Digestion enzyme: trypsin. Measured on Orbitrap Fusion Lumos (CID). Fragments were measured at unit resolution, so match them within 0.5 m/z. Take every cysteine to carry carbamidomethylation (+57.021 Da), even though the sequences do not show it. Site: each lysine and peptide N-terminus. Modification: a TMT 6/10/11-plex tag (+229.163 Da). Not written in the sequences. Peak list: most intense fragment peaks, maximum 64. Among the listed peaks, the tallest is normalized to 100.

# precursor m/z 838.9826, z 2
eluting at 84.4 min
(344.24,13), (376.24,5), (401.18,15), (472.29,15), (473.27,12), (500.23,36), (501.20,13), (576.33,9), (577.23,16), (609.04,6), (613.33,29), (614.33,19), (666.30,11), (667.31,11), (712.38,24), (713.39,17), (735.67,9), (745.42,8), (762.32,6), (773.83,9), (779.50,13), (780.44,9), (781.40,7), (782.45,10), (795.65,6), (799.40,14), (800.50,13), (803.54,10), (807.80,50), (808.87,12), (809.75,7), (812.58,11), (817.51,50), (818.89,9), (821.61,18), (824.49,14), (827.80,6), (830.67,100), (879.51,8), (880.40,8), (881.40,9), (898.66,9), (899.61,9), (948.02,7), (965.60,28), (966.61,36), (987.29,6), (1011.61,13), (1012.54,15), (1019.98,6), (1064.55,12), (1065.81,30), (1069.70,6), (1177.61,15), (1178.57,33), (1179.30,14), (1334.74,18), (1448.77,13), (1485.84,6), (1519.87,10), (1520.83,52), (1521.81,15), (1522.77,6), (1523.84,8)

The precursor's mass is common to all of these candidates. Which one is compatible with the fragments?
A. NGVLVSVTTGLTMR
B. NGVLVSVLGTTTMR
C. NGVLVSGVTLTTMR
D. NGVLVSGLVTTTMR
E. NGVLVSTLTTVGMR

B: NGVLVSVLGTTTMR. Ion types: b and y; matched: 13 for A, 15 for B, 11 for C, 12 for D and 10 for E.

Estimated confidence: very high
Interpreted peaks: 500.23 b3, 613.33 b4, 965.60 y9, 712.38 b5, 401.18 b2, 1177.61 y11, 472.29 a3, 799.40 b6, 344.24 b1, 501.20 b3 M+1, 779.50 y7, 1011.61 b8, 1064.55 y10, 666.30 y6, 782.45 b6-NH3, 881.40 b7-NH3, 880.40 b7-H2O, 762.32 y7-NH3, 1485.84 b13-NH3